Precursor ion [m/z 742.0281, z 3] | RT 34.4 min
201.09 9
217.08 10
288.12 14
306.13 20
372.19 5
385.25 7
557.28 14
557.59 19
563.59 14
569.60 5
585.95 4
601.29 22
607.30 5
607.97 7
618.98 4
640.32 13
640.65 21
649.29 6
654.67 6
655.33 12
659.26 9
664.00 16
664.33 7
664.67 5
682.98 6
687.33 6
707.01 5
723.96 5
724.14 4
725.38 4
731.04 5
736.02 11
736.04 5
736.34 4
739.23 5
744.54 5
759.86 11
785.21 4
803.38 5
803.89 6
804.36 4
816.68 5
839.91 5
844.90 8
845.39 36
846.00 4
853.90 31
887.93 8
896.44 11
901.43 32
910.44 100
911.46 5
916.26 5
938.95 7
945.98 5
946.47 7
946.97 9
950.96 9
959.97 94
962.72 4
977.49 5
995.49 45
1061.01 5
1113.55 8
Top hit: AGDKDGDGKIGVEEFSTLVAES 90%
Formula: C94H150N24O38
Protein match: Parvalbumin alpha (Pvalb, P32848)
Protein positions: 89-110
Organism: Mus musculus
Precursor neutral mass: 2223.062 Da
Residues the ladder does not order: A1-K4, D5-D7, G8-V12, E13-F15, E21-S22
Peak labels: 306.13 [y3] | 372.19 [b4] | 659.26 [b7] | 1113.55 [b12] | 557.28 [b12 2+] | 759.86 [b15 2+] | 803.38 [b16 2+] | 853.90 [b17 2+] | 910.44 [b18 2+] | 959.97 [b19 2+] | 995.49 [b20 2+] | 217.08 [y2-H2O] | 288.12 [y3-H2O] | 844.90 [b17-H2O 2+] | 845.39 [b17-NH3 2+] | 901.43 [b18-H2O 2+] | 950.96 [b19-H2O 2+] | 736.02 [prec-H2O 3+] | 736.34 [prec-NH3 3+] | 201.09 [int(AE)] | 385.25 [int(TLVA)] | 803.89 [b16 2+ 13C]

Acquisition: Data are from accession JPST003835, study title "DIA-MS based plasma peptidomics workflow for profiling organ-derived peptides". The sample was sourced from Mus musculus. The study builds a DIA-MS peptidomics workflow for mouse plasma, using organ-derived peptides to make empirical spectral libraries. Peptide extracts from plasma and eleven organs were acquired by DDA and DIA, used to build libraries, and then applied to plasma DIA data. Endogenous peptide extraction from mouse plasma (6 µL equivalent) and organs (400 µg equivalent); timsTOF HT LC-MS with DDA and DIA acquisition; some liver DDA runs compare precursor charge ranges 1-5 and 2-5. Conditions of this sample: material: muscle; extract: endogenous peptide extract. Enzyme field: none; sample not digested. Instrument of acquisition: timsTOF HT.